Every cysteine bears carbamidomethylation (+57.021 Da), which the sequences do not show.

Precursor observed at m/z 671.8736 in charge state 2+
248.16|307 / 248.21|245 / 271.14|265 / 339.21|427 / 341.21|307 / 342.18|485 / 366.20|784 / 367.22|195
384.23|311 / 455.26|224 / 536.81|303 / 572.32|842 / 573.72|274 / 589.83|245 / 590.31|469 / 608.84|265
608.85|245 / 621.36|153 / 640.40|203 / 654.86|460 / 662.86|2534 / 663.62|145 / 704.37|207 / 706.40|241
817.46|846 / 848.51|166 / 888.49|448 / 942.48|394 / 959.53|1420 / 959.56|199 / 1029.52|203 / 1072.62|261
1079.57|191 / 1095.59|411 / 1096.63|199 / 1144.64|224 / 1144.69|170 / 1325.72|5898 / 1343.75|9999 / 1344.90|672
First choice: QAAIAAINRGETK, probability 99%
Modifications: none
Molecular formula: C56H99N19O19
Calculated mass: 1341.7365 Da
Precursor mass error: -2.8 ppm
Cleavages seen: 8 of 12
Peak identities: y2 (248.16), b3 (271.14), b4 (384.23), b5 (455.26), y10++ (536.81), y11++ (572.32), y5 (590.31), b7-H2O (621.36), precursor-H2O++ (662.86), y6 (704.37), y7 (817.46), y8 (888.49), y9-NH3 (942.48), y9 (959.53), y10 (1072.62), b11 (1095.59)

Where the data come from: Sample source (organism): Brucella abortus. Conditions of this sample: material: cell lysate; extract: Strep-tag affinity pull-down of MpcA (MagStrep XT beads). The digesting enzyme was trypsin. Measured on timsTOF Pro.